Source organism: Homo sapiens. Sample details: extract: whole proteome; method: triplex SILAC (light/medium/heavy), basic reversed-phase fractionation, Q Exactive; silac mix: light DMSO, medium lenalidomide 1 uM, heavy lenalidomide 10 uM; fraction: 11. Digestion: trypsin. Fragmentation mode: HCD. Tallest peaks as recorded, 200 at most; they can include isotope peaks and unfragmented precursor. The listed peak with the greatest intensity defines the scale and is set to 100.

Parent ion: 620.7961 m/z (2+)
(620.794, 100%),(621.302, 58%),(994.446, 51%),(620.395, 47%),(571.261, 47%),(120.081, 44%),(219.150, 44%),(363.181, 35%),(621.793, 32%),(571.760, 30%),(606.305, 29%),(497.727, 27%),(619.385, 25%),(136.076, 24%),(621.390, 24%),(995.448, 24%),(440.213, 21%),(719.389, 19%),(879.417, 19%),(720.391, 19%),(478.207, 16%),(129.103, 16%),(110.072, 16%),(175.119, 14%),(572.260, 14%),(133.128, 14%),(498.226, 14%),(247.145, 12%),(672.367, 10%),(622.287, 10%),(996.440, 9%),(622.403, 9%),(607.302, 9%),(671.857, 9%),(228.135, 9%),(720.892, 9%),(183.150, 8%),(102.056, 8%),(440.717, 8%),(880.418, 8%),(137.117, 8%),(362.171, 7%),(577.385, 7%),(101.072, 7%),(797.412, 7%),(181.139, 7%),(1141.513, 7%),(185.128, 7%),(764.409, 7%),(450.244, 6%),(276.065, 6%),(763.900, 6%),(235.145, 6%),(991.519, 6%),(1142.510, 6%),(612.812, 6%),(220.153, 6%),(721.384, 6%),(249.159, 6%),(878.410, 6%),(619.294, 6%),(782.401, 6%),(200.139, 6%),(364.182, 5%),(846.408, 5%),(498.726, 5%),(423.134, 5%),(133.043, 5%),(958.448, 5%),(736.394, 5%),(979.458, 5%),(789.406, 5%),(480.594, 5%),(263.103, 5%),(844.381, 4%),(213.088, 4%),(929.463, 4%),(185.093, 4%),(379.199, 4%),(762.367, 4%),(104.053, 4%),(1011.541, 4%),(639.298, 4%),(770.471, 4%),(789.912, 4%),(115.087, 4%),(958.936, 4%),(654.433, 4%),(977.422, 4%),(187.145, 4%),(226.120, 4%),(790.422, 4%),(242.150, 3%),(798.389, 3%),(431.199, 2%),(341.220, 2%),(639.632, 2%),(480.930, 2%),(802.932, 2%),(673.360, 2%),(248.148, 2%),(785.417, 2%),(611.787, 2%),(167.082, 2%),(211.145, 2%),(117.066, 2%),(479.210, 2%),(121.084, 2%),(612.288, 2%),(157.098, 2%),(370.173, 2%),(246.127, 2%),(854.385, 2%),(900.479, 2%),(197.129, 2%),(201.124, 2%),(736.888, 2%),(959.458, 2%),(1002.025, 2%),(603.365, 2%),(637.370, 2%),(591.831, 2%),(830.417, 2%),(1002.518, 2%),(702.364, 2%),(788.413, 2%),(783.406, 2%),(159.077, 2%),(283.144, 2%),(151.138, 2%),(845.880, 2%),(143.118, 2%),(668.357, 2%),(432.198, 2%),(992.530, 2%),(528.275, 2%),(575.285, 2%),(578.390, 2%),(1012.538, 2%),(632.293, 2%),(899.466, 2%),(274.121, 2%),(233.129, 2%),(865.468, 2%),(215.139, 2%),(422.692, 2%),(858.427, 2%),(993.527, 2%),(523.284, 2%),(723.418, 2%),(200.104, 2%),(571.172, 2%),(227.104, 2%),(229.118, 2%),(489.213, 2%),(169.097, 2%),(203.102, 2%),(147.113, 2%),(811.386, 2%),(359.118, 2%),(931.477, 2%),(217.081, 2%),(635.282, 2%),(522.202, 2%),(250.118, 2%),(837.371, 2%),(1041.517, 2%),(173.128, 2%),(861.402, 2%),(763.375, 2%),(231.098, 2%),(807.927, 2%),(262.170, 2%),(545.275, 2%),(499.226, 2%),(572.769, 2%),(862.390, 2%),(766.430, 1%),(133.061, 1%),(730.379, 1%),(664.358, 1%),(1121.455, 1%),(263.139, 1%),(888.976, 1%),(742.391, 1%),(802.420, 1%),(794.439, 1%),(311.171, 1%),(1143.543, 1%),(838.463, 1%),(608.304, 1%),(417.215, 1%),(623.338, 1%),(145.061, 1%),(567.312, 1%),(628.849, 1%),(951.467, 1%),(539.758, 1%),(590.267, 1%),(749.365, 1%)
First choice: VFDC[+57.0215]LKDGMR (confident)
Mods: carbamidomethylation on C4
Chemical formula: C52H85N15O16S2
Protein: Mediator of RNA polymerase II transcription subunit 27 (MED27, Q6P2C8)
Taxon: Homo sapiens
Order taken from the database: G8-M9
Annotated peaks: {"175.119": "y1", "363.181": "y3", "478.207": "y4", "606.305": "y5", "719.389": "y6", "879.417": "y7", "440.213": "y7^2+", "994.446": "y8", "497.727": "y8^2+", "1141.513": "y9", "571.261": "y9^2+", "247.145": "b2", "362.171": "b3", "522.202": "b4", "635.282": "b5", "878.410": "b7", "702.364": "y6-17", "861.402": "y7-18", "862.390": "y7-17", "977.422": "y8-17", "489.213": "y8-17^2+", "431.199": "b7-17^2+", "219.150": "a2", "611.787": "p-18^2+", "620.794": "p^2+", "246.127": "int. C[+57.0215]L-28", "263.103": "int. FD", "274.121": "int. C[+57.0215]L", "276.065": "int. DC[+57.0215]", "423.134": "int. FDC[+57.0215]", "104.053": "immonium M", "120.081": "immonium F", "133.043": "immonium C(cam)", "121.084": "immonium F isotope", "220.153": "a2 isotope", "248.148": "b2 isotope", "364.182": "y3 isotope", "440.717": "y7^2+ isotope", "479.210": "y4 isotope", "498.226": "y8^2+ isotope", "498.726": "y8^2+ 2nd isotope", "499.226": "y8^2+ 3rd isotope", "571.760": "y9^2+ isotope", "572.260": "y9^2+ 2nd isotope", "612.288": "p-18^2+ isotope", "880.418": "y7 isotope", "995.448": "y8 isotope", "1142.510": "y9 isotope"}